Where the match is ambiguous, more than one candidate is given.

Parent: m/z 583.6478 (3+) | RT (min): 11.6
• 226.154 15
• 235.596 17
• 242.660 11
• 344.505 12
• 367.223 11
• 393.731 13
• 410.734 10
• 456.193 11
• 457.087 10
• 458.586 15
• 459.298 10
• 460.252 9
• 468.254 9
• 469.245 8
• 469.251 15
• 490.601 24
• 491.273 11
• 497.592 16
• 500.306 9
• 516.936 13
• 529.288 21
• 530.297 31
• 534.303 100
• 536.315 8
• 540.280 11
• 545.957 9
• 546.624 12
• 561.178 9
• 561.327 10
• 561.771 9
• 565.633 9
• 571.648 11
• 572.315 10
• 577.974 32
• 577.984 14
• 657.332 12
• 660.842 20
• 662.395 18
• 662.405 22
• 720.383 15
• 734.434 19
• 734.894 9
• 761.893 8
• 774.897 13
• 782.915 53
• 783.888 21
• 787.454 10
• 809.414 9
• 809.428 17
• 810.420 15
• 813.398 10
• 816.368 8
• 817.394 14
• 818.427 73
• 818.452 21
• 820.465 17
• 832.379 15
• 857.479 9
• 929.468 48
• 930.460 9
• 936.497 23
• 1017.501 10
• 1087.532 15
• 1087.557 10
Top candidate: LAGTRESVDSAKPRVY
Estimated confidence: confident
Not ruled out: none
Molecular formula: C75H125N23O25 | Theoretical neutral mass: 1747.9217 Da | Precursor mass error: -0.1 ppm | Share of listed intensity explained: 37% | Cleavages seen: 8 of 15 | Protein: Vasopressin-neurophysin 2-copeptin (Avp, P35455) | Protein positions: 153-168 | Observed mass: 1747.922 Da | Residues whose order the peaks leave open: G3-V8, P13-R14, V15-Y16
Matched peaks: y4 534.303, y5 662.395, y6²⁺ 367.223, y7 820.465, y7²⁺ 410.734, y8²⁺ 468.254, y14²⁺ 782.915, y15²⁺ 818.427, b9 929.468, b11 1087.532, b14²⁺ 734.894, y15-H2O²⁺ 809.414, prec-NH3³⁺ 577.974

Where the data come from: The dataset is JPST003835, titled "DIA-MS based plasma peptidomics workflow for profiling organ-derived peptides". Biological source: Mus musculus. Sample conditions: material: plasma; extract: endogenous peptide extract. Prep note: protease digestion skipped. The instrument used was timsTOF HT.